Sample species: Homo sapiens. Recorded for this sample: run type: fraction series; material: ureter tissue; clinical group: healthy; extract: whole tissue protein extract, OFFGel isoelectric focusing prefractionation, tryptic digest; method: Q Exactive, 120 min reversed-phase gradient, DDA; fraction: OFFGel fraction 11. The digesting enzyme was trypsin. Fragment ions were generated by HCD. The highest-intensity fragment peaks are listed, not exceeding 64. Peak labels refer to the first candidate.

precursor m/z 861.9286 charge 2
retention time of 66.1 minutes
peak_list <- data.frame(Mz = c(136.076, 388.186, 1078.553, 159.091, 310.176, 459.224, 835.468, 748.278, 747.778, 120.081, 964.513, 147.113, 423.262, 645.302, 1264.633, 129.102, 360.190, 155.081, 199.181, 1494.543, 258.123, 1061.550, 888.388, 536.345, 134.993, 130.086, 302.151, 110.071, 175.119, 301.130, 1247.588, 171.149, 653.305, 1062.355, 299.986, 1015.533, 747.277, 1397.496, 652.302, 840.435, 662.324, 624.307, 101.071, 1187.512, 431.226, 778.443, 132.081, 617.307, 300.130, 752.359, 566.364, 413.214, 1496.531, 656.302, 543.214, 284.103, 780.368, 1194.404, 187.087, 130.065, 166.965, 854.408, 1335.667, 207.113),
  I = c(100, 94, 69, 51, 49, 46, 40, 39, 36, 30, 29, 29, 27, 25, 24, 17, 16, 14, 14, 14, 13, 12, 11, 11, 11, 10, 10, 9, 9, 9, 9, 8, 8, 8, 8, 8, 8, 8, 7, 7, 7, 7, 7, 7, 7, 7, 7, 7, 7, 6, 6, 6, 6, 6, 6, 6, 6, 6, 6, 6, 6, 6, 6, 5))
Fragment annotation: 136.076 (imm. Y); 388.186 (b3); 1078.553 (y9); 159.091 (imm. W); 310.176 (y2); 459.224 (b4); 835.468 (y7); 964.513 (y8); 147.113 (y1); 423.262 (y3); 645.302 (b5); 1264.633 (y10); 129.102 (y1-H2O); 360.190 (a3); 258.123 (int AW); 888.388 (b7); 536.345 (y4); 130.086 (y1-NH3); 301.130 (int WN); 624.307 (y10-NH3²⁺); 101.071 (imm. Q); 1187.512 (b10); 431.226 (a4); 778.443 (y6); 617.307 (a5); 300.130 (int GNQ); 413.214 (int GNQI); 1335.667 (y11); 207.113 (b2-H2O)
Call: [-17.0265]-QLYAWNEGNQIIYK
Confidence in the match: firm
PTMs: cyclisation to pyroglutamate on the N-terminus
Molecular formula: C81H115N19O23
Theoretical neutral mass: 1721.8413 Da
Mass error: +0.8 ppm
Share of listed intensity explained: 67%
Taxon: Homo sapiens
Measured neutral mass: 1721.843 Da